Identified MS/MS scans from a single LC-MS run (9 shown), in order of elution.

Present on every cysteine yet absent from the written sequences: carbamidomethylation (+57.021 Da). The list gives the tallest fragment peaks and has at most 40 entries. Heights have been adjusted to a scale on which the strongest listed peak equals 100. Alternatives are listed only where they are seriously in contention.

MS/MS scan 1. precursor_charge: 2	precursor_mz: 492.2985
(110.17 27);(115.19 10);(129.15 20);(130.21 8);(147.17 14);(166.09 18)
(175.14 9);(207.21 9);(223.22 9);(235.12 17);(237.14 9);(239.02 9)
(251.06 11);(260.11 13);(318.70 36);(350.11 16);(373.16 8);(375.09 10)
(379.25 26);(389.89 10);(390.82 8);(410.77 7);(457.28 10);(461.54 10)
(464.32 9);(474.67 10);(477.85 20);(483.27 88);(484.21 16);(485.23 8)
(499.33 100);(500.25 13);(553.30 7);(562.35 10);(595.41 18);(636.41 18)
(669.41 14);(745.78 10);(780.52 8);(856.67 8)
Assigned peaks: 147.17: y1; 260.11: y2; 239.02: b2; 129.15: y1-H2O; 379.25: b4-H2O; 483.27: prec-H2O 2+
Suggested sequence: HTASTIILK (very likely, 95%)
Explained intensity: 25%

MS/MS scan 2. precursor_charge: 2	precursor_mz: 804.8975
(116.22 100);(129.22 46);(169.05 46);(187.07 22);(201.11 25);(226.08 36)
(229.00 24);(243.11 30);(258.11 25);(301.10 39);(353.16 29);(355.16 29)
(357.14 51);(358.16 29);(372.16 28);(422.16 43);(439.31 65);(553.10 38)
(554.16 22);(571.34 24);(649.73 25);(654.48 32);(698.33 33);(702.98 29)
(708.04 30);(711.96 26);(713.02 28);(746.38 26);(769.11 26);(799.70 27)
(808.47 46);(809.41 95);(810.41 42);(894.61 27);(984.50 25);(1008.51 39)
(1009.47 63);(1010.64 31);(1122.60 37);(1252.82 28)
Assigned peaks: 116.22: y1; 187.07: y2; 243.11: b2; 439.31: b4; 894.61: b9; 1009.47: b10; 1122.60: b11; 654.48: b13 2+; 711.96: b14 2+; 169.05: y2-H2O; 698.33: y7-NH3; 984.50: y10-H2O; 226.08: b2-NH3; 422.16: b4-NH3; 702.98: b14-H2O 2+; 1010.64: b10 isotope
Suggested sequence: NKPVPAETGDIGQDAP (near certain, 99%)
Explained intensity: 44%

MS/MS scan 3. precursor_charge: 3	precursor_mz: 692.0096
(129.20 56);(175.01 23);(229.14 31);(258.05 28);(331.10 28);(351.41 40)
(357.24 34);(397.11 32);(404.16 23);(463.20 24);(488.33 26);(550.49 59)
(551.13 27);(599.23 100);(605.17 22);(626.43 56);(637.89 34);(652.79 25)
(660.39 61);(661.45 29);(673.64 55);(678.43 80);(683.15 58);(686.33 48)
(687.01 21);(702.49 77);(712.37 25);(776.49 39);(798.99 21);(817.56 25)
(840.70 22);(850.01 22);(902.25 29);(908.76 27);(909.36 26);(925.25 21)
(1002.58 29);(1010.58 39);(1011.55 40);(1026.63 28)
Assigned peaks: 175.01: y1; 605.17: y5; 702.49: y6; 637.89: y11 2+; 673.64: y12 2+; 908.76: y16 2+; 258.05: b2; 687.01: b12 2+; 599.23: b5-NH3; 712.37: b6-NH3; 331.10: a3; 686.33: prec-H2O 3+
Suggested sequence: QETQEIAKVESEPMLEGR (very likely, 90%)
Explained intensity: 33%; Source protein: Translation initiation factor IF-3 (infC, B7KV98); Organism: Methylorubrum extorquens

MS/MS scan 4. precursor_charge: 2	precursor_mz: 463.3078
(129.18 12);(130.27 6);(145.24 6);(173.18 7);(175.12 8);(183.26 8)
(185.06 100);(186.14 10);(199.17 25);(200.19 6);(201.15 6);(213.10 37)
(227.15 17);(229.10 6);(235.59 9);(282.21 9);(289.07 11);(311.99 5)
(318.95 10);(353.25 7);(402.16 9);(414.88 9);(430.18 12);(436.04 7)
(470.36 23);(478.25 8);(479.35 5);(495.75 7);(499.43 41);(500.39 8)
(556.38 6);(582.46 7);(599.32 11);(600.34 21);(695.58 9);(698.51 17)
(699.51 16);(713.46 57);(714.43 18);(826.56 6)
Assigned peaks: 289.07: y3; 402.16: y4; 499.43: y5; 600.34: y6; 713.46: y7; 826.56: y8; 213.10: b2; 129.18: y1-H2O; 201.15: y2-NH3; 582.46: y6-H2O; 185.06: a2; 500.39: y5 isotope; 714.43: y7 isotope
Suggested sequence: VILTPLAAK (near certain, 99%)
Explained intensity: 55%; Source protein: DUF3467 domain-containing protein (BK022_03055, A0A1S1P4G4); Organism: Methylorubrum extorquens

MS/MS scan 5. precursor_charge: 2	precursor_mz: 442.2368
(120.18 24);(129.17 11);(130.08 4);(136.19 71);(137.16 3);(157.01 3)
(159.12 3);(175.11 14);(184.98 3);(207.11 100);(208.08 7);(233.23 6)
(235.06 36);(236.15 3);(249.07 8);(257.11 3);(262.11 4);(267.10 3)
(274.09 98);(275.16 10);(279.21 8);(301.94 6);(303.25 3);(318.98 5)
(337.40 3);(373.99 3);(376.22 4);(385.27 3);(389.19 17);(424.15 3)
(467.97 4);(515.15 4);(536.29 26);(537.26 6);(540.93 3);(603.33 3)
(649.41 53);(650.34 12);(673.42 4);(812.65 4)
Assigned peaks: 175.11: y1; 274.09: y2; 389.19: y3; 536.29: y4; 649.41: y5; 235.06: b2; 157.01: y1-H2O; 257.11: y2-NH3; 207.11: a2; 120.18: F immonium; 136.19: Y immonium; 537.26: y4 isotope; 650.34: y5 isotope
Suggested sequence: AYLFDVR (near certain, 99%)
Explained intensity: 78%; Source protein: Transcription termination/antitermination protein NusA (nusA, A0A2N9AQV6); Organism: Methylorubrum extorquens

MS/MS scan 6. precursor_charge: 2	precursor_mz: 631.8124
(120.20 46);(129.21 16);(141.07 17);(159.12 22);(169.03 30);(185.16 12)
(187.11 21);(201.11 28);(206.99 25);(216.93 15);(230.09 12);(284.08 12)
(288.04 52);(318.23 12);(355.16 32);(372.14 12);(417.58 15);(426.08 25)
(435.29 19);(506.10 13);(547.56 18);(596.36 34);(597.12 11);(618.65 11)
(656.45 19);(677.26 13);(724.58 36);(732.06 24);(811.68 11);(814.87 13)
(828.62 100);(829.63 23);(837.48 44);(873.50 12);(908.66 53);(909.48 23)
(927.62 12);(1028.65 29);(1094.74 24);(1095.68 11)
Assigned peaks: 724.58: y5; 837.48: y6; 908.66: y7; 1094.74: y8; 596.36: y9 2+; 169.03: b2; 355.16: b3; 426.08: b4; 141.07: a2; 159.12: W immonium; 909.48: y7 isotope; 1095.68: y8 isotope
Suggested sequence: APWALEQYER (near certain, 99%)
Explained intensity: 36%; Source protein: Alpha-1,4-glucan:maltose-1-phosphate maltosyltransferase (glgE, A0A1S1P9N9); Organism: Methylorubrum extorquens

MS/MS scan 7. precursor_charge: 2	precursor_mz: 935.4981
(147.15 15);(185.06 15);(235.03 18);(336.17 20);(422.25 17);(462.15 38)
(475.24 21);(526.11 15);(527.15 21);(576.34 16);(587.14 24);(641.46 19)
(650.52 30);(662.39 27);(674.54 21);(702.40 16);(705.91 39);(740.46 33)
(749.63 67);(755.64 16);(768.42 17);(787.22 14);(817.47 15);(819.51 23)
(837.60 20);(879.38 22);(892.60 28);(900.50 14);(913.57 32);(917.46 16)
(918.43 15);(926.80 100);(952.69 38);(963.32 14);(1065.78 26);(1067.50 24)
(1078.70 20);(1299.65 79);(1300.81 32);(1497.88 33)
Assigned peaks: 837.60: y7; 952.69: y8; 1065.78: y9; 1299.65: y11; 1497.88: y13; 749.63: y13 2+; 879.38: y16 2+; 641.46: y11-H2O 2+; 740.46: y13-H2O 2+; 900.50: b9-H2O; 650.52: b7-H2O or y11 2+; 819.51: y7-H2O or y15-H2O 2+; 926.80: prec-H2O 2+; 1300.81: y11 isotope
Suggested sequence: LTGTPTPHIDTVFALMR (very likely, 90%)
Explained intensity: 50%; Source protein: 2-dehydropantoate 2-reductase (panE, A0A1S1P5D4); Organism: Methylorubrum extorquens

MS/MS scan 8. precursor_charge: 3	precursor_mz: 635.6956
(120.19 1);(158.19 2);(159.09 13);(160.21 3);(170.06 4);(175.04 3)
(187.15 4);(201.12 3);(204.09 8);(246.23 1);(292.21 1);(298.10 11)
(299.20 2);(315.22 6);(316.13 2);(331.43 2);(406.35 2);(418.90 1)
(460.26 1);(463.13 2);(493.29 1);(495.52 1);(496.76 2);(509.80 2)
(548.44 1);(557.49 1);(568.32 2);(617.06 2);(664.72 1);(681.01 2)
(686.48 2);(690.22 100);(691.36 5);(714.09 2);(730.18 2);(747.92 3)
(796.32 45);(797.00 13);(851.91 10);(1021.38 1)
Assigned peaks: 175.04: y1; 690.22: y13 2+; 747.92: y14 2+; 796.32: y15 2+; 315.22: b2; 851.91: y16-NH3 2+; 298.10: b2-NH3; 159.09: W immonium
Suggested sequence: WQPDPAIRAELVLGLAR (very likely, 90%)
Explained intensity: 70%

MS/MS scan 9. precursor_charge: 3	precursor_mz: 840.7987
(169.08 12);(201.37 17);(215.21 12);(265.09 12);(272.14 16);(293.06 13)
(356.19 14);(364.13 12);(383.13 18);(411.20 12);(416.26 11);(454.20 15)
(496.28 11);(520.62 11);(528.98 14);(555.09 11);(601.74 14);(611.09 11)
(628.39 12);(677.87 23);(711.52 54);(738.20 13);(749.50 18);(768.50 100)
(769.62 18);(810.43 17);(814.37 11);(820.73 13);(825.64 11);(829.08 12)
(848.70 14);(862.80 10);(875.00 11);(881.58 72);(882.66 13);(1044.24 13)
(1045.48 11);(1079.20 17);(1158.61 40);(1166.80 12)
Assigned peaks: 416.26: y4; 711.52: y7; 356.19: y7 2+; 768.50: y8; 881.58: y9; 1166.80: y12; 1079.20: y21 2+; 293.06: b2; 364.13: b3; 1158.61: b10; 628.39: b11 2+; 677.87: b12 2+; 820.73: b15 2+; 265.09: a2; 769.62: y8 isotope; 882.66: y9 isotope
Suggested sequence: YEAAPDRLELPVADVLGPVVAVAR (very likely, 90%)
Explained intensity: 58%

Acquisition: Species: Methylorubrum extorquens PA1. Experimental condition: strain: PA1; material: bacterial cells. The protease here was trypsin. Mass spectrometer: Orbitrap Fusion. Fragmentation method: HCD. Fragment m/z values are accurate only to about 0.5.